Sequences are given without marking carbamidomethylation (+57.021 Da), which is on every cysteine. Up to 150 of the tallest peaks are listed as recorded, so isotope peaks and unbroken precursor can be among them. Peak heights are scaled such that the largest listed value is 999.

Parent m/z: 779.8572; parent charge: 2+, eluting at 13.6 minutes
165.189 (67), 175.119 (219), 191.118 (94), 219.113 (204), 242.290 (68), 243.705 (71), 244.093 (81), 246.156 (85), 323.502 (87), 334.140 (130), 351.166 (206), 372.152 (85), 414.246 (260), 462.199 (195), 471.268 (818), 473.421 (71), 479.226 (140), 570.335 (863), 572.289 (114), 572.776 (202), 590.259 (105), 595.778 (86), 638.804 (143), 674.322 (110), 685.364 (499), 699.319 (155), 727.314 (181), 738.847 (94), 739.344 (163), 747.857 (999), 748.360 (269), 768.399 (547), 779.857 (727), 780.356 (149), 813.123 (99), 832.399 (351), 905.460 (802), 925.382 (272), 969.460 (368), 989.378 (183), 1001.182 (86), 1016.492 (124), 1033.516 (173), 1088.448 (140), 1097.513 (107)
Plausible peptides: {"FADQQHM(ox)DVGPAAR": "99%"}
Modifications: oxidation on M7 | Formula: C65H99N21O22S | Calculated mass: 1557.6994 Da | Precursor error: +0.3 ppm | Matched intensity: 82% | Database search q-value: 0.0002 | From protein: Disks large-associated protein 3 (Dlgap3, Q6PFD5) | Protein positions: 17-30 | Protein's organism: Mus musculus | Order not fixed by the main ion series: F1-A2, P11-A12
Fragment annotation: y1 (175.119), a2 (191.118), b2 (219.113), internal-DQ (244.093), y2 (246.156), b3 (334.140), internal-DQQ (372.152), y4 (414.246), b4 (462.199), y5 (471.268), y6 (570.335), b5 (590.259), y7 (685.364), a6 (699.319), b6 (727.314), p-CH4SO(2+) (747.857), p-CH4SO(2+) iso1 (748.360), y8-CH4SO (768.399), p(2+) (779.857), p(2+) iso1 (780.356), y8 (832.399), y9-CH4SO (905.460), b8-CH4SO (925.382), y9 (969.460), b8 (989.378), y10-CH4SO (1033.516), b9 (1088.448), y10 (1097.513)

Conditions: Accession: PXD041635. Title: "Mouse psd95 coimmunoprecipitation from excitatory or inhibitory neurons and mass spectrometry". Material from Mus musculus was analysed. Peptides were generated by digestion with trypsin. The instrument in this experiment was LTQ; ions were fragmented by HCD.